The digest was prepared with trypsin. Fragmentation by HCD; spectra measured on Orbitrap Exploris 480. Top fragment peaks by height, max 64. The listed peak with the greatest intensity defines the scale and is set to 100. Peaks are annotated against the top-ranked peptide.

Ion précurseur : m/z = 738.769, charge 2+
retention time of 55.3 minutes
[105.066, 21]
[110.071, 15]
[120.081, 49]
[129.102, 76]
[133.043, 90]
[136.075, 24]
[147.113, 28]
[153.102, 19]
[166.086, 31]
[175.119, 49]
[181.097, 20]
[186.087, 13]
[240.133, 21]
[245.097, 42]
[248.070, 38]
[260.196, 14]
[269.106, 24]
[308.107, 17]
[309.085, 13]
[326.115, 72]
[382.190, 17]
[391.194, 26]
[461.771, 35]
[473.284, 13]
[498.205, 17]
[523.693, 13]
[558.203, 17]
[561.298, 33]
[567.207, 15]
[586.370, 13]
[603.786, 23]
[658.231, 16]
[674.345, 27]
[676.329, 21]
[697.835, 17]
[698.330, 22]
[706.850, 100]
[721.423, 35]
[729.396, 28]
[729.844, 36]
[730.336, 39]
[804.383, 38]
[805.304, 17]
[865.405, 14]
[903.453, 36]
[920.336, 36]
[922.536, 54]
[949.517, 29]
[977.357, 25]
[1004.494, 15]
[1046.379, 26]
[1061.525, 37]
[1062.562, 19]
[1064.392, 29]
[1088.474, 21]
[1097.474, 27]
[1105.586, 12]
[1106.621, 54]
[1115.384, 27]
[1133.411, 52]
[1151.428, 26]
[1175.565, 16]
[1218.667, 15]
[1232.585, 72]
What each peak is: 166.086 = y1 +F | 326.115 = y2 +C(cam) | 498.205 = b4 | 658.231 = b5 +C(cam) | 805.304 = b6 +F | 920.336 = b7 +D | 977.357 = b8 +G | 1064.392 = b9 +S | 1151.428 = b10 +S | 308.107 = y2-H2O | 1046.379 = b9-H2O | 523.693 = b9-H2O++ | 1133.411 = b10-H2O | 567.207 = b10-H2O++ | 110.071 = imm. H | 120.081 = imm. F | 133.043 = imm. C(cam)
First choice: VC(cam)THC(cam)FDGSSC(cam)F
Probability correct: 99%
Close rivals: n/a
Formula: C60H85N17O21S3; Calculated mass: 1475.5268 Da; Share of listed intensity explained: 28%; Observed mass: 1475.523 Da